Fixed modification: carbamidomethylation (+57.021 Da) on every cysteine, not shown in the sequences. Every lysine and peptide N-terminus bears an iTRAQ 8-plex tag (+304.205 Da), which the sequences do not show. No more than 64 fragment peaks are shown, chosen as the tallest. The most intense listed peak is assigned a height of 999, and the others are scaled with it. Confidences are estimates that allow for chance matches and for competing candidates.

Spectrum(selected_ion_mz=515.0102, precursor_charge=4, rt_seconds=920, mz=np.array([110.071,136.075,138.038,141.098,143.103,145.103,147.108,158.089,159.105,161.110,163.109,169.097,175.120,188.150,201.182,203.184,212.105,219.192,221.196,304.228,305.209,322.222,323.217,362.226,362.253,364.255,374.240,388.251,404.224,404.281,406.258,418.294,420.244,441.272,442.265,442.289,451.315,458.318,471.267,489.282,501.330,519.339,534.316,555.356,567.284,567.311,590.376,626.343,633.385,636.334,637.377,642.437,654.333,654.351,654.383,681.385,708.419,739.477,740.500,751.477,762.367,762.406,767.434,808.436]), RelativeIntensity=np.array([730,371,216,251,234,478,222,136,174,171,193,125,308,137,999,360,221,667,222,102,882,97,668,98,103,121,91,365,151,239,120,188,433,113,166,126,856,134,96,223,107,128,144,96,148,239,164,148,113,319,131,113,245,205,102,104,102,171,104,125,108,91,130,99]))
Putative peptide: TQPNIEDM[Oxidation]GALYSAAR (confidence 0.90)
Modified residues: oxidation on M8
Monoisotopic mass: 2056.0202 Da
Precursor error: -4.1 ppm
Intensity explained: 16%
Backbone bonds with an ion: 6 of 15
Residues whose order the peaks leave open: P3-M8, G9-L11, S13-A15
Labelled peaks:
imm(Y): 136.075
y1: 175.120
intact tag: 305.209
y4: 404.224
b1: 406.258
b2: 534.316
y5: 567.284
y14^2: 762.367
y8: 808.436

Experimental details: The origin of the sample is Arachis hypogaea. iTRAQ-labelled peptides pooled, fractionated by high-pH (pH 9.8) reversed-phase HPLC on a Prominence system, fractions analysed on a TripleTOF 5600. Sample details: run type: fraction series; material: shell; extract: high-pH reversed-phase peptide fraction; itraq channels: mixed treatment conditions. Digestion protease: trypsin. The peptides were measured on TripleTOF 5600.